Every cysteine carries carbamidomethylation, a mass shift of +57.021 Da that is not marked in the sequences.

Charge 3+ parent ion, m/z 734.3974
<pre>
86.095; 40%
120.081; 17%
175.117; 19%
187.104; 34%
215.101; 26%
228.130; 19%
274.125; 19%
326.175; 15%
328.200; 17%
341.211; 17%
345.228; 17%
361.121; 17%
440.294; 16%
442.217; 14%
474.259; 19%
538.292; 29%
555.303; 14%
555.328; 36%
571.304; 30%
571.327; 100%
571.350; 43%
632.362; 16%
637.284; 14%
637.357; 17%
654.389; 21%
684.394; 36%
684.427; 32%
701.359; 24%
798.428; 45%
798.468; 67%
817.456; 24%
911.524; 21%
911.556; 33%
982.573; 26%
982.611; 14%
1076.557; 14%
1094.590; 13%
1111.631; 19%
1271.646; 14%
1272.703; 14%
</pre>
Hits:
  DVLNLVYLCEALNLPEVAR - 0.99
Modifications: only the fixed ones; Theoretical neutral mass: 2200.1562 Da; Mass error: +6.4 ppm; Matched intensity: 55%; Cleavages seen: 13 of 18; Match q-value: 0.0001; Protein match: UDP-glucose 6-dehydrogenase (UGDH, O60701); Position in protein: 280-298; Measured neutral mass: 2200.170 Da; Residues whose order the peaks leave open: D1-V2, L3-L5, L12-N13, V17-A18
Peak labels:
ion	m/z
y5	571.327
immonium L/I	86.095
y6	684.394
a2	187.104
b5-NH3	538.292
y9	982.573
b2	215.101
b7	817.456
b6	654.389
y8	911.524
y1	175.117
int LC	274.125
y4	474.259
y10	1111.631
b6-NH3	637.357
y3-NH3	328.200
y3	345.228
int CEA	361.121
int PEV	326.175
b5	555.303
y11	1271.646
y10-NH3	1094.590

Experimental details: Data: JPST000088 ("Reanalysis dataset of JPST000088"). The sample derives from Homo sapiens. Proteolysis was carried out with trypsin. Which instrument? TripleTOF 5600.